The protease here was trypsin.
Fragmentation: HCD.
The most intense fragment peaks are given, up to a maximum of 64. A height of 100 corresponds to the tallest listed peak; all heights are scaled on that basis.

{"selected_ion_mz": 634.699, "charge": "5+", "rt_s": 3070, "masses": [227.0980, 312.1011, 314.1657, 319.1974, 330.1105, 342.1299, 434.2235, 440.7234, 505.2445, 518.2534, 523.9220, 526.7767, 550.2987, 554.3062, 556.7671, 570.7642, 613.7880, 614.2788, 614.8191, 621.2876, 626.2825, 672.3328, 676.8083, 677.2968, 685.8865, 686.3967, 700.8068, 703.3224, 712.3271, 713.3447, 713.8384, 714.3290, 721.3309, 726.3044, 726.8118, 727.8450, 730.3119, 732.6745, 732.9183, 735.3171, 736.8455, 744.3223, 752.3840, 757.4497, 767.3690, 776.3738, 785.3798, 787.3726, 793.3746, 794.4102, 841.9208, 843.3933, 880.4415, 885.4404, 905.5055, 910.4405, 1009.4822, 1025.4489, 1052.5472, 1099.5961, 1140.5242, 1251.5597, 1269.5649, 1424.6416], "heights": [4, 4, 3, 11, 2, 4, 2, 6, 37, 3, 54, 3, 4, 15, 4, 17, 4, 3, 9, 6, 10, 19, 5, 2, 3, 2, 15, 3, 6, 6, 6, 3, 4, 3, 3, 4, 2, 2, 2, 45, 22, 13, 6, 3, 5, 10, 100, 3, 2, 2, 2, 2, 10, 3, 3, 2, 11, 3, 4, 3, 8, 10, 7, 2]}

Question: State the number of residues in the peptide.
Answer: Number of residues: 28.

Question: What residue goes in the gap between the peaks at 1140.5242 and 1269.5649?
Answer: The spacing of 129.0407 matches glutamate (E), whose residue mass is 129.0426.

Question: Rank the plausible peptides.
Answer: (carb)-GGHSRTLQEMEMSLPEDEGHTRTLDTAK - 0.99

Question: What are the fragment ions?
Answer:
319.1974 y3
434.2235 y4
905.5055 y8
1099.5961 y10
550.2987 y10^2
614.8191 y11^2
672.3328 y12^2
785.3798 y14^2
523.9220 y14^3
841.9208 y15^2
885.4404 y16^2
752.3840 b7
880.4415 b8
440.7234 b8^2
1009.4822 b9
505.2445 b9^2
1140.5242 b10
570.7642 b10^2
1269.5649 b11
700.8068 b12^2
744.3223 b13^2
727.8450 y13-H2O^2
776.3738 y14-H2O^2
621.2876 b6-H2O
1251.5597 b11-H2O
626.2825 b11-H2O^2
735.3171 b13-H2O^2
342.1299 PED internal

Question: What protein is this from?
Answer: Bromodomain-containing protein 7 (BRD7, Q9NPI1), residues 470 to 497.